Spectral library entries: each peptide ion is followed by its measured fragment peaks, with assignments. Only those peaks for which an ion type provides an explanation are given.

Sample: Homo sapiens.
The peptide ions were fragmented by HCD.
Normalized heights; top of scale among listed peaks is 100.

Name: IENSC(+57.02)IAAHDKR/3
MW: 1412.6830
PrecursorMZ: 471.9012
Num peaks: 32
110.071 11 immonium H
133.043 22 immonium C(cam)
157.133 9 int(IA-CO)
174.087 8 int(NS-CO)
175.119 36 y1
185.128 5 int(IA)
202.083 9 int(NS)
215.139 67 a2
226.082 12 int(EN-H2O)
243.134 30 b2
244.093 9 int(EN)
246.127 14 int(C(+57.02)I-CO)
248.070 18 int(SC(+57.02))
253.093 8 int(HD)
274.122 6 int(C(+57.02)I)
303.214 100 y2
313.114 13 int(ENS-H2O)
324.130 5 int(AHD)
331.124 6 int(ENS)
344.102 8 int(NSC(+57.02)-H2O)
361.154 5 int(SC(+57.02)I)
362.113 15 int(NSC(+57.02))
381.188 4 int(HDK)
395.167 6 int(AAHD)
418.241 16 y3
555.300 23 y4
626.336 39 y5
680.346 6 y6-NH3
697.375 90 y6
810.458 31 y7
970.488 16 y8
1057.522 9 y9
How sure: firm

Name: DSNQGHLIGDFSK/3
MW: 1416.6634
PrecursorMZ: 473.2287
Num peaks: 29
110.072 17 immonium H
120.081 25 immonium F
129.103 48 y1-H2O
130.086 25 y1-NH3
147.113 57 y1
175.072 84 a2
185.056 14 b2-H2O
195.088 19 int(GH)
203.067 26 b2
216.135 11 y2-H2O
234.145 29 y2
243.109 10 int(NQ)
308.171 11 int(GHL)
381.213 49 y3
437.190 11 int(NQGH)
458.750 18 y8²⁺
487.260 32 y9²⁺
496.242 12 y4
542.281 16 y10-H2O²⁺
542.779 34 y10-NH3²⁺
551.288 11 y10²⁺
553.262 100 y5
599.798 20 y11-NH3²⁺
608.310 39 y11²⁺
651.833 11 y12²⁺
666.346 63 y6
779.428 52 y7
916.488 10 y8
973.509 19 y9
How sure: firm

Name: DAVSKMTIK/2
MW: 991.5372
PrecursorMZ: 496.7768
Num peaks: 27
129.103 50 y1-H2O
130.087 33 y1-NH3
143.118 12 int(AV-CO)
147.113 39 y1
159.077 77 a2
171.113 6 int(AV)
187.072 74 b2
187.108 7 int(VS)
216.135 16 int(SK)
258.146 6 a3
260.198 8 y2
286.141 11 b3
361.244 15 y3
373.172 5 b4
395.232 5 y7-NH3²⁺
403.745 17 y7²⁺
448.223 8 int(SKMT)
474.275 11 y4-H2O
487.773 4 precursor-H2O²⁺
492.287 22 y4
614.297 4 b6-H2O
620.379 20 y5
689.405 12 y6-H2O
707.413 100 y6
715.350 5 b7-H2O
733.352 8 b7
806.490 19 y7
How sure: firm

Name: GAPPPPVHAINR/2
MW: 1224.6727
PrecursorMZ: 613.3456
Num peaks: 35
101.071 3 a2
110.071 5 immonium H
112.087 1 immonium R-NH3
129.066 2 b2
167.118 10 int(PP-CO)
169.133 2 int(PV-CO)
175.119 6 y1
195.113 17 int(PP)
197.129 1 int(PV)
226.119 10 b3
294.182 2 int(PPV)
295.177 2 a4
323.172 4 b4
355.209 2 y6²⁺
391.234 1 int(PPPV)
402.247 2 y3
403.735 22 y7²⁺
431.240 2 int(PPVH)
443.748 2 y8-NH3²⁺
452.262 100 y8²⁺
473.284 6 y4
492.276 1 y9-NH3²⁺
500.788 70 y9²⁺
502.279 1 int(PPVHA)
549.314 34 y10²⁺
610.343 10 y5
615.364 1 int(PPVHAI)
709.410 4 y6
789.438 2 y7-NH3
806.464 34 y7
886.493 5 y8-NH3
903.518 77 y8
983.542 4 y9-NH3
1000.569 52 y9
1097.621 3 y10
How sure: firm

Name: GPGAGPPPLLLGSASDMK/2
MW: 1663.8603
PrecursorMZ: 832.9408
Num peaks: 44
127.087 28 a2
129.103 19 y1-H2O
130.087 5 y1-NH3
147.113 21 y1
155.082 37 b2
212.104 33 b3
226.118 10 int(PGA)
252.135 9 int(GPP)
255.146 51 a4
278.154 54 y2
283.141 34 b4
312.168 28 a5
322.151 10 b5-H2O
340.163 47 b5
393.181 4 y3
405.250 5 int(PPPL)
409.221 5 a6
419.205 33 b6-H2O
421.280 4 int(PPLL)
437.216 12 b6
480.213 10 y4
518.335 5 int(PPPLL)
566.308 11 y11²⁺
614.835 46 y12²⁺
638.283 9 y6
663.362 100 y13²⁺
691.871 14 y14²⁺
695.303 48 y7
744.405 9 b9
804.430 10 y17²⁺
808.387 31 y8
823.928 5 precursor-H2O²⁺
824.433 10 precursor-NH3²⁺
857.489 13 b10
921.475 24 y9
970.575 12 b11
1034.554 9 y10
1131.611 53 y11
1210.644 4 y12-H2O
1228.662 83 y12
1325.717 85 y13
1382.736 54 y14
1387.726 13 b16
1510.807 12 y16
How sure: firm

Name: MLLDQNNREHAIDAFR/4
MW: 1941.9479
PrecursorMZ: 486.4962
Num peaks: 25
110.072 23 immonium H
120.082 14 immonium F
175.120 25 y1
199.182 31 int(LL-CO)
201.125 17 int(LD-CO)
217.138 100 a2
227.176 10 int(LL)
229.119 9 int(LD)
245.133 22 b2
393.227 41 y3
490.914 24 y12³⁺
508.253 45 y4
529.259 30 y13³⁺
566.952 72 y14³⁺
604.647 25 y15³⁺
614.820 10 y10²⁺
621.339 44 y5
692.379 44 y6
727.351 19 y12-NH3²⁺
735.867 38 y12²⁺
784.380 6 y13-H2O²⁺
784.866 9 y13-NH3²⁺
785.371 12 y13-NH3²⁺ M+1
793.382 68 y13²⁺
849.919 13 y14²⁺
How sure: firm